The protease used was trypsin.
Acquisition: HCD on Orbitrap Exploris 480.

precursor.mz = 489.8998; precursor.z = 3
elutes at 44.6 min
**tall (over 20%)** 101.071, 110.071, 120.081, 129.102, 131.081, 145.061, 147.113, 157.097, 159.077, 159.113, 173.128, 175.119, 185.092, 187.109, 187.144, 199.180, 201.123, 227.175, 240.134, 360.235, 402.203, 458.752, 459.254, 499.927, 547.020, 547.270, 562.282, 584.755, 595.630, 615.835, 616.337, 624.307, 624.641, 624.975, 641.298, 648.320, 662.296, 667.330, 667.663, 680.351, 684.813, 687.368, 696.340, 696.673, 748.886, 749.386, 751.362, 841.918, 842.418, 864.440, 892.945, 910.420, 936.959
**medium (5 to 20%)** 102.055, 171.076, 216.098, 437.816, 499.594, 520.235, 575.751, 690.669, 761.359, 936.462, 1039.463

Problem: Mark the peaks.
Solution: 175.119 (y1 +R), 910.420 (y7), 1039.463 (y8 +E), 520.235 (y8(2+)), 584.755 (y9(2+) +E), 641.298 (y10(2+) +L), 684.813 (y11(2+) +S), 187.109 (b2 +VS), 575.751 (y9-H2O(2+)), 159.113 (a2), 102.055 (imm(E)), 120.081 (imm(F))

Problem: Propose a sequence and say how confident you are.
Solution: VSLEEGC(+57.02)KNFER [very strong]